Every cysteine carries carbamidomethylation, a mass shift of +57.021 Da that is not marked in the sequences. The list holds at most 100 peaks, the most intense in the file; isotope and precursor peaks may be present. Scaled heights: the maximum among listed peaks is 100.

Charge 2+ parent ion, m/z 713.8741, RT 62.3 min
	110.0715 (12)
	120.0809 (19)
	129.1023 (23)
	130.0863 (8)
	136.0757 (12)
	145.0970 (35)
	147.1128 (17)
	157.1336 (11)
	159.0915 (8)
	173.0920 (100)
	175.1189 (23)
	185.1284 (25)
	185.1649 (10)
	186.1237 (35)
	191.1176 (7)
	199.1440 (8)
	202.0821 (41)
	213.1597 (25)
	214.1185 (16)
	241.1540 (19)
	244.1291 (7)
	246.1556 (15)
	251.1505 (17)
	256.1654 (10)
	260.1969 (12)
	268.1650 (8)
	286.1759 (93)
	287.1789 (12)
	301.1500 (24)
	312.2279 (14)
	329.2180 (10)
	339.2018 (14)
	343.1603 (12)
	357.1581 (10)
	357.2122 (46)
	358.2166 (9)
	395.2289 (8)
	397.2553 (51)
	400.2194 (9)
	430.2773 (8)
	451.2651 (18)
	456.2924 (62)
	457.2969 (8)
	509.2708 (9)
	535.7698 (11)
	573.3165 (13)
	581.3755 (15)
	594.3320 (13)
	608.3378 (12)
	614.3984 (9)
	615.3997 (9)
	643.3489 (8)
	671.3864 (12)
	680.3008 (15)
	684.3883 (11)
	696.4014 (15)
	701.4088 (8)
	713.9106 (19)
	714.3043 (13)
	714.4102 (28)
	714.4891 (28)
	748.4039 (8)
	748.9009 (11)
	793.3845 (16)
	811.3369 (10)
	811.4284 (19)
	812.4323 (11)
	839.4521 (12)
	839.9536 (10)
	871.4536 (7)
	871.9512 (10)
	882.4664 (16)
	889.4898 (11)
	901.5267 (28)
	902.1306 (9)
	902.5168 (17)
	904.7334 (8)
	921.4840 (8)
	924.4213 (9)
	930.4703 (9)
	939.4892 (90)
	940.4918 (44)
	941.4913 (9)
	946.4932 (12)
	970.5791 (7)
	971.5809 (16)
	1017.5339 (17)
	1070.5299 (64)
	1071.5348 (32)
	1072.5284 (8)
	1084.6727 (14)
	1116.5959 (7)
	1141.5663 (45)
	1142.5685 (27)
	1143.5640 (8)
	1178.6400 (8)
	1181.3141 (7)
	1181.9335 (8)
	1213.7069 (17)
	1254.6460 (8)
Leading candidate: TALAMGADDAIHIK [0.99]
Mods: none
Precursor error: +3.5 ppm
Share of listed intensity explained: 50%
Cleavages seen: 11 of 13
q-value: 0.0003
Protein's organism: Phaffia rhodozyma
Annotated peaks:
- b2, 173.0920
- b3, 286.1759
- y9, 939.4892
- y10, 1070.5299
- y3, 397.2553
- b4, 357.2122
- y11, 1141.5663
- y9 isotope, 940.4918
- a2, 145.0970
- y10 isotope, 1071.5348
- y11 isotope, 1142.5685
- internal-AL, 185.1284
- y1-H2O, 129.1023
- y7, 811.4284
- y1, 147.1128
- internal-IH, 251.1505
- y8, 882.4664
- y5, 581.3755
- y6, 696.4014
- b4-H2O, 339.2018
- imm(H), 110.0715
- y2, 260.1969
- b3 isotope, 287.1789
- y10^2+, 535.7698
- internal-AL-CO, 157.1336
- y7 isotope, 812.4323
- a4, 329.2180
- internal-ALA, 256.1654
- y9 2nd isotope, 941.4913
- b4 isotope, 358.2166
- y12, 1254.6460
- y11 2nd isotope, 1143.5640
- y1-NH3, 130.0863
- b3-H2O, 268.1650
- y9-H2O, 921.4840
Likely co-fragmented peptide: IVVVANMKPVAMR/2 at m/z 714.42, with y1 175.1189, b2 213.1597, b3 312.2279, y5 573.3165, y6 701.4088, y8 946.4932, y9 1017.5339, y10 1116.5959

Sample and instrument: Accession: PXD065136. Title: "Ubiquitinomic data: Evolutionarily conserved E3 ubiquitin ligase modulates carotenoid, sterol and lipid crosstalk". Source species: Phaffia rhodozyma. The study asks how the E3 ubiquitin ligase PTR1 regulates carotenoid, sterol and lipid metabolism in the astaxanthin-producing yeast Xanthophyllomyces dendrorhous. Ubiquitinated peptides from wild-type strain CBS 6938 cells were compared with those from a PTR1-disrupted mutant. Recorded for this sample: strain: CBS 6938; material: cells; time: 12 h culture; extract: K-ε-GG ubiquitin remnant peptide enrichment. Protein cleavage by trypsin. MS instrument: Q Exactive HF-X | fragmentation: HCD.